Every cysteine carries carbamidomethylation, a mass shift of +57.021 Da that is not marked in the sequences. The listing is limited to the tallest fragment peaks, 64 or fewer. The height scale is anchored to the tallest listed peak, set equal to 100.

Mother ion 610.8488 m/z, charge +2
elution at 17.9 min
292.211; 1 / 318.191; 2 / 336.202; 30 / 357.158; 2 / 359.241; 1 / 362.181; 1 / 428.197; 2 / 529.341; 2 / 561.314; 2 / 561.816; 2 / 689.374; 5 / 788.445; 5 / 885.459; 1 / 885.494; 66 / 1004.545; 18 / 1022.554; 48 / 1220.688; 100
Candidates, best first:
  VVHPVCAVALR 0.99
Modified residues: only the fixed ones
Explained intensity: 92%
Cleavages seen: 7 of 10
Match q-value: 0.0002
Protein match: Uncharacterized protein (Amuc_0362, B2UMZ5)
Protein's organism: Akkermansia muciniphila
Residues whose order the peaks leave open: A7-V8, A9-R11
Assigned peaks:
318.191 → b3-H2O+
336.202 → b3+
357.158 → internal PVC
359.241 → y3+
428.197 → internal PVCA
529.341 → y5+
561.314 → y10++
561.816 → y10++ isotope
689.374 → y6+
788.445 → y7+
885.494 → y8+
1022.554 → y9+
1220.688 → parent+

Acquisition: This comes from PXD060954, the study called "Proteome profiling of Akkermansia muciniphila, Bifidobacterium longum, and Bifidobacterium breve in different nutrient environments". Derived from Akkermansia muciniphila ATCC BAA-835. Proteolysis: trypsin. The data come from timsTOF Pro.